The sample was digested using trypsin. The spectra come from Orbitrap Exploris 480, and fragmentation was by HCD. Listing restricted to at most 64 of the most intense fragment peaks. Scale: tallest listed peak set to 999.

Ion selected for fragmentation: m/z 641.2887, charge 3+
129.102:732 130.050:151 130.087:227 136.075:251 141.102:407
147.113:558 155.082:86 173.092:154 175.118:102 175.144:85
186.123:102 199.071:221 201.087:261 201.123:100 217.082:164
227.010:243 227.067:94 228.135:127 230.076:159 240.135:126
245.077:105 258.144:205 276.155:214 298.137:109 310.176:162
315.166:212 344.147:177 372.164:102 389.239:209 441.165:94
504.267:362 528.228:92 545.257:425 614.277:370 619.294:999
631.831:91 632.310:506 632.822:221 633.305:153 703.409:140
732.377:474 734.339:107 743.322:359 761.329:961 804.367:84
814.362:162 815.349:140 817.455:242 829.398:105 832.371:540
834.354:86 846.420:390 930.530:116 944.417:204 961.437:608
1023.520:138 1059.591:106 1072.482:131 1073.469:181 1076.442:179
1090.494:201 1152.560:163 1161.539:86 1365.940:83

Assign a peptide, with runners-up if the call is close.
(cam)-KETESEAEDNLDDLEK, probable, 90%

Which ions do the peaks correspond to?
129.102: y1-H2O
130.087: y1-NH3
147.113: y1
173.092: internal EA-CO
186.123: b1
199.071: internal ES-H2O
201.087: internal EA
217.082: internal ES
227.067: internal ED-H2O
228.135: internal NL
230.076: internal DN
245.077: internal ED
258.144: y2-H2O
276.155: y2
298.137: b2-NH3
315.166: b2
344.147: internal LDD
372.164: b6-H2O(2+)
389.239: y3
504.267: y4
528.228: b4-NH3
545.257: b4
614.277: b5-H2O
619.294: y5
732.377: y6
743.322: b6-H2O
761.329: b6
804.367: a7
814.362: b7-H2O
815.349: b7-NH3
829.398: y7-NH3
832.371: b7
846.420: y7
944.417: y8-NH3
961.437: y8
1072.482: y9-H2O
1073.469: y9-NH3
1076.442: b9
1090.494: y9
1161.539: y10